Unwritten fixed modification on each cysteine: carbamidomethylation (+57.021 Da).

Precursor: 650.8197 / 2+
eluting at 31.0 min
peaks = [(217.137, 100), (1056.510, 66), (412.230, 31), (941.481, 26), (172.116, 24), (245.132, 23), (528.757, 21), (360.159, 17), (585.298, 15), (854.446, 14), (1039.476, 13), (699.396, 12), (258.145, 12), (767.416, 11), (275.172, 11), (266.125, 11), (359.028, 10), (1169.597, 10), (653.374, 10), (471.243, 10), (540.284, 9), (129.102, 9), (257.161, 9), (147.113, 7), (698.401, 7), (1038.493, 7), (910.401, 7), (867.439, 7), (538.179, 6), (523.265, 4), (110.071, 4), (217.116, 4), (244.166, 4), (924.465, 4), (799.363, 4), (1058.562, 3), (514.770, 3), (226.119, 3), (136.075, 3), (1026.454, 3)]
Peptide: MLDSSNLQHQK
How sure: firm
Other possibilities: none in contention
Modified residues: none; Formula: C53H89N17O19S; Monoisotopic mass: 1299.6241 Da; Precursor mass error: +0.5 ppm; Explained intensity: 81%; Protein: Exosome complex exonuclease RRP44 (DIS3, Q9Y2L1)
Explained peaks:
m/z 110.07: immonium H
m/z 129.10: y1-H2O+
m/z 147.11: y1+
m/z 217.14: a2+
m/z 245.13: b2+
m/z 257.16: y2-H2O+
m/z 258.15: y2-NH3+
m/z 266.13: internal QH
m/z 275.17: y2+
m/z 360.16: b3+
m/z 412.23: y3+
m/z 471.24: y8++
m/z 523.27: y4-NH3+
m/z 528.76: y9++
m/z 540.28: y4+
m/z 585.30: y10++
m/z 653.37: y5+
m/z 767.42: y6+
m/z 854.45: y7+
m/z 941.48: y8+
m/z 1038.49: y9-H2O+
m/z 1039.48: y9-NH3+
m/z 1056.51: y9+
m/z 1169.60: y10+

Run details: The sample was prepared from Homo sapiens. The peptide ions were fragmented by HCD.